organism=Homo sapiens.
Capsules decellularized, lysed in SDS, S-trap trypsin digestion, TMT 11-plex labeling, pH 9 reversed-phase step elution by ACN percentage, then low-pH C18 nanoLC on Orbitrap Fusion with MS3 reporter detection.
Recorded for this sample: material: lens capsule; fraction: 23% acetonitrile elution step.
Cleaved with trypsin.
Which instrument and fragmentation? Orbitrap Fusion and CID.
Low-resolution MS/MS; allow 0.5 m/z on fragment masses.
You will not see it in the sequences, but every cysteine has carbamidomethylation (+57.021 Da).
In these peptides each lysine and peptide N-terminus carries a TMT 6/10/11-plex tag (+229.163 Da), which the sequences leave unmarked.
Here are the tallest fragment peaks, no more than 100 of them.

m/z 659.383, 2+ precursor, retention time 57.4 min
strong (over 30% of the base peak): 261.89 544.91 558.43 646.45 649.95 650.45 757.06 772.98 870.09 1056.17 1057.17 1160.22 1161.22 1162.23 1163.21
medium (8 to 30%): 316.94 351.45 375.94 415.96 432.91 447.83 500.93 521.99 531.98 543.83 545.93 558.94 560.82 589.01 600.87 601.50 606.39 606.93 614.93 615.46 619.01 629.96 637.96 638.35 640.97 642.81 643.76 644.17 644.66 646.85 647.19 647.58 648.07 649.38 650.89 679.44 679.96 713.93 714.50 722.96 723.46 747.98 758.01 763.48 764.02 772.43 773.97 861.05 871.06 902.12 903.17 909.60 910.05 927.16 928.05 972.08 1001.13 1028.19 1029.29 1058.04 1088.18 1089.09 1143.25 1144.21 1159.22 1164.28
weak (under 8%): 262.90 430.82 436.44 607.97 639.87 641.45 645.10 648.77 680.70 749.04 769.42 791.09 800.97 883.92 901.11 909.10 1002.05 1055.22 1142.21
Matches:
- SVELVLGESR - highly likely, 95%
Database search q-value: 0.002
Source protein: BMP-binding endothelial regulator protein (BMPER, Q8N8U9)
Residues: 420-429
Marked peaks: 261.89 (y2) | 447.83 (y4) | 560.82 (y5) | 772.98 (y7) | 902.12 (y8) | 1001.13 (y9) | 500.93 (y9++) | 316.94 (b1) | 415.96 (b2) | 544.91 (b3) | 757.06 (b5) | 870.09 (b6) | 927.16 (b7) | 1056.17 (b8) | 1143.25 (b9) | 430.82 (y4-NH3) | 909.10 (b7-H2O) | 629.96 (a4) | 649.95 (precursor-H2O++) | 545.93 (b3 M+1) | 758.01 (b5 M+1) | 773.97 (y7 M+1) | 871.06 (b6 M+1) | 903.17 (y8 M+1) | 928.05 (b7 M+1) | 1002.05 (y9 M+1) | 1057.17 (b8 M+1) | 1144.21 (b9 M+1)